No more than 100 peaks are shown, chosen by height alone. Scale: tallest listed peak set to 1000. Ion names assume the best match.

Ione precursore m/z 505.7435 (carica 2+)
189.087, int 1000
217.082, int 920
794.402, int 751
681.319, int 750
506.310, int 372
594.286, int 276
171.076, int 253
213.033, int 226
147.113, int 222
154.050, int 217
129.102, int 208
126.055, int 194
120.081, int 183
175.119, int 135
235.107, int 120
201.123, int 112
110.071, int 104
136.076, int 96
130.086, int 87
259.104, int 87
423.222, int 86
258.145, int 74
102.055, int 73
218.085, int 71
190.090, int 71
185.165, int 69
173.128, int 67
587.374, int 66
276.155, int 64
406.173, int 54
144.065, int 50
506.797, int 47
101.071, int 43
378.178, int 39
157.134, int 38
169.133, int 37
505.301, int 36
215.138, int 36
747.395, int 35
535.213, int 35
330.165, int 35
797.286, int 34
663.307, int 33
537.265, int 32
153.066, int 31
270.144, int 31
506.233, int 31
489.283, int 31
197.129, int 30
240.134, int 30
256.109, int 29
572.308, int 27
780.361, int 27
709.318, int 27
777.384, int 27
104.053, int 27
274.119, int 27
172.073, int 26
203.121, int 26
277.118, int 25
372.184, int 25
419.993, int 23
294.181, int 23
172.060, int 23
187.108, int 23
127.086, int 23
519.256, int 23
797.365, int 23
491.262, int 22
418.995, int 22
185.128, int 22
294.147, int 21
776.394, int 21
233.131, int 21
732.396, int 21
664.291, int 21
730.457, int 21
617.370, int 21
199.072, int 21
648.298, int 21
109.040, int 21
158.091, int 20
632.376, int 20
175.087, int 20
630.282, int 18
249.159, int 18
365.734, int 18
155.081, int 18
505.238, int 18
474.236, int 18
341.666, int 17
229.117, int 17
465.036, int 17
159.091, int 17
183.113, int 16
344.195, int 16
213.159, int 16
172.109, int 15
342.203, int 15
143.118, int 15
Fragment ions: 147.113 y1; 276.155 y2; 423.222 y3; 537.265 y4; 594.286 y5; 681.319 y6; 794.402 y7; 217.082 b2; 330.165 b3; 129.102 y1-H2O; 130.086 y1-NH3; 258.145 y2-H2O; 519.256 y4-H2O; 663.307 y6-H2O; 664.291 y6-NH3; 776.394 y7-H2O; 199.072 b2-H2O; 189.087 a2; 172.073 internal GN; 173.128 internal LS-CO; 183.113 internal LS-H2O; 201.123 internal LS; 259.104 internal SGN; 277.118 internal FE; 372.184 internal LSGN; 406.173 internal SGNF; 102.055 imm(E); 120.081 imm(F); 190.090 a2 isotope; 218.085 b2 isotope
Candidates, best first:
1. SELSGNFEK (prob. 99%)
Mods: none; Formula: C43H67N11O17; Calculated mass: 1009.4716 Da; Mass error: +0.8 ppm; Matched intensity: 62%; Cleavages seen: 7 of 8; Organism: Danio rerio

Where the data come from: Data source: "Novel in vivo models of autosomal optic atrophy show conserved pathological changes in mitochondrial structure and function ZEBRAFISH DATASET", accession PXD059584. Taxonomy: Danio rerio. The protease used was trypsin. The mass spectrometer used for acquisition was Q Exactive. Charge deconvolution was applied to those fragments whose charge was readable.